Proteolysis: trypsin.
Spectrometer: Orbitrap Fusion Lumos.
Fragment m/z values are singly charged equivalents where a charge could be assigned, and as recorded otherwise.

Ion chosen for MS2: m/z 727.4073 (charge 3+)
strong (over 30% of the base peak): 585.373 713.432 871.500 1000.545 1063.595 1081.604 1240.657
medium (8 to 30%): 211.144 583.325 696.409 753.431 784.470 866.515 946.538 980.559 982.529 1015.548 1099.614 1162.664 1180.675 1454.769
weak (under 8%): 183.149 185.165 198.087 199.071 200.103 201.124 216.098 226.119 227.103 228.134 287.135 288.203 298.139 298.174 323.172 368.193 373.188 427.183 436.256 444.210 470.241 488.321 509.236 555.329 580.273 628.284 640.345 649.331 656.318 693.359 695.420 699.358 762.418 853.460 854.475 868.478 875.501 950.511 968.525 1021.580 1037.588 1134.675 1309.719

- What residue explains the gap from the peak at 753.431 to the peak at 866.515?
  A difference of 113.084 is observed; it matches leucine or isoleucine (L/I), residue mass 113.084.

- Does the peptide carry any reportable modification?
  No.

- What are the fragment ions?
  y_2 +LR (288.203), y_4 +SI (488.321), y_5 +P (585.373), y_6 +Q (713.432), y_7 +A (784.470), y_8 +S (871.500), y_9 +E (1000.545), y_10 +V (1099.614), b_2 +LP (211.144), b_4 +PQ (436.256), b_5 +F (583.325), b_6 +I (696.409), b_7 +G (753.431), b_8 +L (866.515), b_9 +N (980.559), b_10 +T (1081.604), b_11 +V (1180.675), b_12 +E (1309.719), y_6-H2O (695.420), y_8-NH3 (854.475), y_9-H2O (982.529), b_10-H2O (1063.595), b_11-H2O (1162.664), a_2 (183.149), a_5 (555.329), NT-H2O internal (198.087), AQ internal (200.103), TV internal (201.124), NT internal (216.098), PQ internal (226.119), LN internal (228.134), SAQ internal (287.135), PPQ internal (323.172), PQF internal (373.188), NTVE internal (444.210), PPQF internal (470.241), PPQFIG internal (640.345)

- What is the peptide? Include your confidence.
  LPPQFIGLNTVESAQPSILR
Confidence: firm, 98%

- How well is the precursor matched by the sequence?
  A theoretical m/z of 727.4073 puts the error at 0.0 ppm.

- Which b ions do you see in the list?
  b2, b4, b5, b6, b7, b8, b9, b10, b11 and b12.

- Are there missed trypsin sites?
  Count: 0.